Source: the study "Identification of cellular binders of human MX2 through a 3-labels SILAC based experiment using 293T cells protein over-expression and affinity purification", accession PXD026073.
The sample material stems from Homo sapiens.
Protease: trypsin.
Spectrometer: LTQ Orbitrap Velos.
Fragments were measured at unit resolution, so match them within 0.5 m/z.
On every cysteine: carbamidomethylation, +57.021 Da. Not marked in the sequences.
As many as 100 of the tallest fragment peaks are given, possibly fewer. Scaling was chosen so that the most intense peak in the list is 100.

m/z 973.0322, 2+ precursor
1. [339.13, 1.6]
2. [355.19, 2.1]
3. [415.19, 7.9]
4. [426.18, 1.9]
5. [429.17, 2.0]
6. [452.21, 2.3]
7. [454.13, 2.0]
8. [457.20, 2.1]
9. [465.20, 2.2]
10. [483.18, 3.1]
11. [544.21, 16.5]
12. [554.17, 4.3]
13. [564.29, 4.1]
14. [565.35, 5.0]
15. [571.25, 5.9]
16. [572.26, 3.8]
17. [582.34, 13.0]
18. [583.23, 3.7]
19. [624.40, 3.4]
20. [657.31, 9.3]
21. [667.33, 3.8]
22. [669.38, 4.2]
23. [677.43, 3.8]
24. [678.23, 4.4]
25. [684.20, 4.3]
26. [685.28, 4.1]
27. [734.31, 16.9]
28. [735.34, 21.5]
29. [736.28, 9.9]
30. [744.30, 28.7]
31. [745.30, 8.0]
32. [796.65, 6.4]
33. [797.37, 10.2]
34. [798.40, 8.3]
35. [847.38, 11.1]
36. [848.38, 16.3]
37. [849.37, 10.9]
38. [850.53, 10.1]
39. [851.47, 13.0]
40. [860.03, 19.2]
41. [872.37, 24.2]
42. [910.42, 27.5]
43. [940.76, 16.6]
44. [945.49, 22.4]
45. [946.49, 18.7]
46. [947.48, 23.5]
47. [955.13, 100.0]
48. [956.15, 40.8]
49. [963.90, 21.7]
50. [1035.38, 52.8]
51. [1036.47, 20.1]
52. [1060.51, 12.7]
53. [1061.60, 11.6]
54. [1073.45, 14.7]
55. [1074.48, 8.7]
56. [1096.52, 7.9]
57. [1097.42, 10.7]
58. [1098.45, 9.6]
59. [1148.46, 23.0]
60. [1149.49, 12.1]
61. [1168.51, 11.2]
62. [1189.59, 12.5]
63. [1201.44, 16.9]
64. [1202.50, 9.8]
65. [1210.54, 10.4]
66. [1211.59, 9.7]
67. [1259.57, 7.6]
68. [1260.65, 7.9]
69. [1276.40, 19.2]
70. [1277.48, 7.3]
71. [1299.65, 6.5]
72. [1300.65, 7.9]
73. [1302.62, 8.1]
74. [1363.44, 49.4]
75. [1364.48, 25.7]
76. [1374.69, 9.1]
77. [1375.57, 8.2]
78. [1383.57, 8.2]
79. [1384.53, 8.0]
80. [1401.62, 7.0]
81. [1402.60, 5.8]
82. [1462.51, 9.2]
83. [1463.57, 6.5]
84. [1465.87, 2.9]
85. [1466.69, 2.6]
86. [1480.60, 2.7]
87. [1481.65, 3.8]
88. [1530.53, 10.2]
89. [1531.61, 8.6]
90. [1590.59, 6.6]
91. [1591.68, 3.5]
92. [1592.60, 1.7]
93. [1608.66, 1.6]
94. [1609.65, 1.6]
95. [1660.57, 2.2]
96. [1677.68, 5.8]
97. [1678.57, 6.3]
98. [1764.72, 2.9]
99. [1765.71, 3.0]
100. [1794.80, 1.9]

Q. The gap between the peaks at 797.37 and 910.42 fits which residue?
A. The gap amounts to 113.05; the matching residue is leucine or isoleucine (L/I) at residue mass 113.08.

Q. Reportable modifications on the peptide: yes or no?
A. Yes. Present: a heavy SILAC label on R16.

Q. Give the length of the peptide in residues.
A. Its length is 16 residues.

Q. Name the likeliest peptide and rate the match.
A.
1) LLQQVSQIYQSIEFSR(+6)	99%

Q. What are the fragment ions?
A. y8 1035.38, y11 1363.44, y6 744.30, b8 910.42, y11 iso1 1364.48, y7 872.37, y9 1148.46, parent-H2O++ 963.90, y8 iso1 1036.47, y10 1276.40, y14++ 860.03, b10 1201.44, y4 544.21, b9 1073.45, b5 582.34, y9 iso1 1149.49, b7 797.37, b10 iso1 1202.50, y5 657.31, y12 1462.51, b9 iso1 1074.48, b12-H2O 1383.57, y6 iso1 745.30, b12-H2O iso1 1384.53, y3 415.19, a11 1260.65, y10-NH3 1259.57, y10 iso1 1277.48, b12 1401.62, y13 1590.59, y12 iso1 1463.57, b14 iso1 1678.57, b12 iso1 1402.60, b14 1677.68, b5-NH3 565.35, a5 554.17, b6 669.38, b5-H2O 564.29, b5 iso1 583.23, y13 iso1 1591.68, b4 483.18, b15 iso1 1765.71, b15 1764.72, b4-H2O 465.20, b3 355.19

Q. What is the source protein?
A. Eukaryotic translation initiation factor 3 subunit A (EIF3A, Q14152), residues 439 to 454.

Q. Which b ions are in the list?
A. b3, b4, b5, b6, b7, b8, b9, b10, b12, b14 and b15.

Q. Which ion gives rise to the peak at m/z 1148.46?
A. m/z 1148.46 is identified as y9, representing the last 9 residues (IYQSIEFSR), charge 1+.